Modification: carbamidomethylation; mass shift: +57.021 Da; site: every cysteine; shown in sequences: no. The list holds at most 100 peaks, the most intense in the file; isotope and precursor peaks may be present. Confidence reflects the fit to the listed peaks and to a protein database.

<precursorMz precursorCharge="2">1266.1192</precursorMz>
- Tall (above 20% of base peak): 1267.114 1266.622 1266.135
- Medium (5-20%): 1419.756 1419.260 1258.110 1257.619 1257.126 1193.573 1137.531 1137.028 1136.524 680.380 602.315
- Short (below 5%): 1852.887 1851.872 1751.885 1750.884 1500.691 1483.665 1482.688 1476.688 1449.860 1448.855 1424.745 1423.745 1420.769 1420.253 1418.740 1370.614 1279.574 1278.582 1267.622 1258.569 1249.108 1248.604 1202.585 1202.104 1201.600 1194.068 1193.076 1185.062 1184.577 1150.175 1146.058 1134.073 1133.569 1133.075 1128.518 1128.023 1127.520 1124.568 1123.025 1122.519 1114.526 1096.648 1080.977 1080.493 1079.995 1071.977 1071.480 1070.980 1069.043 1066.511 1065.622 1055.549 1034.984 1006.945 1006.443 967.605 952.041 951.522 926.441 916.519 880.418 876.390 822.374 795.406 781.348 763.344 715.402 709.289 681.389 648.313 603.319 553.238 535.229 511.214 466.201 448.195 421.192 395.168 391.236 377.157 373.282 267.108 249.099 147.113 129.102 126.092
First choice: EHQASLDVNNPRDFIDCFLIK (confidence 99%)
Calculated monoisotopic mass: 2530.2275 Da
Precursor mass error: -1.4 ppm
Intensity explained: 39%
Bonds covered: 15 of 20
Source protein: Cytochrome P450 2C8 (CYP2C8, P10632)
Location: 250-270
Protein's organism: Homo sapiens
Stretches of unproven order: L6-D7, P11-D13, F14-I15
Assignments:
- y1, 147.113
- y3, 373.282
- y5, 680.380
- y6, 795.406
- y8, 1055.549
- y11, 1423.745
- y14, 1750.884
- y18^2, 1069.043
- y19^2, 1133.075
- y20^2, 1201.600
- b2, 267.108
- b3, 395.168
- b4, 466.201
- b5, 553.238
- b7, 781.348
- b8, 880.418
- b13, 1476.688
- b16, 1851.872
- b16^2, 926.441
- b17^2, 1006.443
- b18^2, 1079.995
- b19^2, 1136.524
- b20^2, 1193.076
- y1-H2O, 129.102
- y19-NH3^2, 1124.568
- b2-H2O, 249.099
- b3-H2O, 377.157
- b4-H2O, 448.195
- b5-H2O, 535.229
- b6-H2O, 648.313
- b7-H2O, 763.344
- b18-H2O^2, 1070.980
- b18-NH3^2, 1071.480
- b19-H2O^2, 1127.520
- b19-NH3^2, 1128.023
- b20-NH3^2, 1184.577
- precursor-H2O^2, 1257.126
- internal CFL, 421.192
- y5+i, 681.389
- b17^2+i, 1006.945
- b18-NH3^2+i, 1071.977
- b18^2+i, 1080.493
- b19-NH3^2+i, 1128.518
- y19^2+i, 1133.569
- y19^2+2i, 1134.073
- b19^2+i, 1137.028
- b19^2+2i, 1137.531
- b20^2+i, 1193.573
- b20^2+2i, 1194.068
- precursor-H2O^2+i, 1257.619
- precursor-H2O^2+2i, 1258.110
- y11+i, 1424.745
- y14+i, 1751.885
- b16+i, 1852.887

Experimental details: Organism(s): Homo sapiens. Peptides were produced with trypsin as the protease. Ions fragmented via HCD.